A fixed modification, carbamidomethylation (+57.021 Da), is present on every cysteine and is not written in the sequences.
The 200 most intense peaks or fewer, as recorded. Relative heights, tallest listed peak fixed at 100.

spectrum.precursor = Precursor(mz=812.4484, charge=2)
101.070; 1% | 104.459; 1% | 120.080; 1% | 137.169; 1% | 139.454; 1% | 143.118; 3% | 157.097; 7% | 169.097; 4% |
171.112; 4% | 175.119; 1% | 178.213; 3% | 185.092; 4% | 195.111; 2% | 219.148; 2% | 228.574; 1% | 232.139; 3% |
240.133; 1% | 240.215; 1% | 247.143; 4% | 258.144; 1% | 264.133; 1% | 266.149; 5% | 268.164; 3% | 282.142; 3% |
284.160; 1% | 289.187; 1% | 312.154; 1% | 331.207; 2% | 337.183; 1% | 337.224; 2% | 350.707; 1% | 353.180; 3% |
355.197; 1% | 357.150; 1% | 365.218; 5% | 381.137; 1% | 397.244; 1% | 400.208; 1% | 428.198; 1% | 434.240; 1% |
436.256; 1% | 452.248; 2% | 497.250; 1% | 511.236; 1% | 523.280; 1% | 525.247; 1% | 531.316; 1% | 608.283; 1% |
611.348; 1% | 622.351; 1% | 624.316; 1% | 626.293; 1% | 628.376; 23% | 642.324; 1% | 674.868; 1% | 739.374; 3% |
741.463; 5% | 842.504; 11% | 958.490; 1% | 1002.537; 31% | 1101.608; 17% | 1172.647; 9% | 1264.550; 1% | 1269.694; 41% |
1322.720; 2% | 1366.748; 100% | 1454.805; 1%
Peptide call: AVSPPAVCTIPTVVGR
Est. probability: 0.99
Formula: C71H122N20O21S
Precursor error: +0.5 ppm
Matched intensity: 90%
Cleavages seen: 13 of 15
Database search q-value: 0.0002
Stretches of unproven order: A1-V2, T12-V13
Fragment annotation:
175.119,y1
232.139,y2
331.207,y3
531.316,y5
628.376,y6
741.463,y7
842.504,y8
1002.537,y9
1101.608,y10
1172.647,y11
1269.694,y12
1366.748,y13
171.112,b2
258.144,b3
355.197,b4
452.248,b5
523.280,b6
622.351,b7
611.348,y6-NH3
674.868,y13-H2O²⁺
240.133,b3-H2O
337.183,b4-H2O
434.240,b5-H2O
143.118,a2
157.097,int(VG)
169.097,int(PA)
185.092,int(SP)
195.111,int(PP)
264.133,int(SPP-H2O)
266.149,int(PPA)
268.164,int(PAV)
282.142,int(SPP)
284.160,int(VSP)
353.180,int(SPPA)
365.218,int(PPAV)
397.244,int(PTVV)
428.198,int(PAVC)
525.247,int(PPAVC)
626.293,int(PPAVCT)
642.324,int(PAVCTI)

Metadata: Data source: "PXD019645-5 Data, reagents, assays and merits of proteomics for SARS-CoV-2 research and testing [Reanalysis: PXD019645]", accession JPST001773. Proteins were subjected to digestion with trypsin. MS used: Orbitrap Fusion Lumos.